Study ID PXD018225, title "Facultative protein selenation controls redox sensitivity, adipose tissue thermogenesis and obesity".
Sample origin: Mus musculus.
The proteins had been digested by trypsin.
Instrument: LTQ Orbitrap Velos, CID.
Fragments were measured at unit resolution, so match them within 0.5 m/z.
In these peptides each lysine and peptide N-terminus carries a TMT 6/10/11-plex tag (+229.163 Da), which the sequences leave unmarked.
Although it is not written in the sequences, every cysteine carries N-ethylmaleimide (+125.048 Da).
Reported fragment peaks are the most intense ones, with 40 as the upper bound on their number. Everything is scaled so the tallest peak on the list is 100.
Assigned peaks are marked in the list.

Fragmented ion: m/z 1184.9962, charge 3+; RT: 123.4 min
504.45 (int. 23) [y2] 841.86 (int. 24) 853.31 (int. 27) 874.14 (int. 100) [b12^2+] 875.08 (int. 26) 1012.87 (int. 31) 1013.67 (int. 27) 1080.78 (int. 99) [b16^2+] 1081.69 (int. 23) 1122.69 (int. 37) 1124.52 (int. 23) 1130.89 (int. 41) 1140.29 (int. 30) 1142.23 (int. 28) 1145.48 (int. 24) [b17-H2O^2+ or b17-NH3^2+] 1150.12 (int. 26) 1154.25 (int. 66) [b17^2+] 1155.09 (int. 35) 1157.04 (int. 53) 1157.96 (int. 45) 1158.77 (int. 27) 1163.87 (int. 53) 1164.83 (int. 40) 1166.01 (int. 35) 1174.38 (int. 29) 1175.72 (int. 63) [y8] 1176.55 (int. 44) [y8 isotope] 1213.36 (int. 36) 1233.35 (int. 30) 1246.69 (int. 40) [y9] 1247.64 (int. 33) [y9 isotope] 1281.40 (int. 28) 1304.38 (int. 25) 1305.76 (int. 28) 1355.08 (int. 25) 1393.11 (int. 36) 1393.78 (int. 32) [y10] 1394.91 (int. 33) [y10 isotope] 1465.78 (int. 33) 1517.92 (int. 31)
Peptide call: AGLSLKDM[Oxidation]DLIDVNEAFAPQFLSVQK [0.60]
Precursor neutral mass: 3551.967 Da